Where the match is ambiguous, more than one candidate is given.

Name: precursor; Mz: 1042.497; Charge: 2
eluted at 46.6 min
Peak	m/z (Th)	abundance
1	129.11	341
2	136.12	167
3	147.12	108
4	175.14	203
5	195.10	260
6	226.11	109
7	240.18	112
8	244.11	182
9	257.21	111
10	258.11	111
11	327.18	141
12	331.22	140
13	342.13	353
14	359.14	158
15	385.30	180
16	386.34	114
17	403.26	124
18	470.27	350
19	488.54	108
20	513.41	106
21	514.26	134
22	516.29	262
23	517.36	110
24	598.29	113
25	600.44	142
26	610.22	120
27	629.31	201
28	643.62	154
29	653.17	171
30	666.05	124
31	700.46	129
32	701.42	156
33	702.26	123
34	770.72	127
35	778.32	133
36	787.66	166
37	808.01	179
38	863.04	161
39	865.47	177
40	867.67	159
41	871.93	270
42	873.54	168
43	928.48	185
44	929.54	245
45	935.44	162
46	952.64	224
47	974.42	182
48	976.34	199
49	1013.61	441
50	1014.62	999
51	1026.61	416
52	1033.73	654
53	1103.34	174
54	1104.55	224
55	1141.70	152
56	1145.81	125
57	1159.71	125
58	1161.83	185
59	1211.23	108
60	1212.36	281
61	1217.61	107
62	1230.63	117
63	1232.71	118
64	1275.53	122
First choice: GHFQPLENQSECLSPELR
Confidence: very high, 99%
Modified residues: none
Share of listed intensity explained: 22%
Neutral mass: 2082.979 Da
Order not shown by the fragments: G1-H2, P5-E7, N8-S14, P15-L17
Peak assignments: 175.14 y1, 195.10 b2, 342.13 b3, 470.27 b4, 514.26 y4, 808.01 y14++, 871.93 y15++, 928.48 y8-H2O, 1033.73 precursor-H2O++, 1275.53 y11

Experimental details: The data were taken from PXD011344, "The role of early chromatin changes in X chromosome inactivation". Organism of origin: Mus musculus. The sample: strain: TX1072 female embryonic stem cell line or derived clone; material: embryonic stem cell nuclear extract; extract: anti-FLAG immunoprecipitation, on-bead digest. Digestion: trypsin. How were the spectra acquired? On Orbitrap Fusion, using HCD. Fragments were measured at unit resolution, so match them within 0.5 m/z.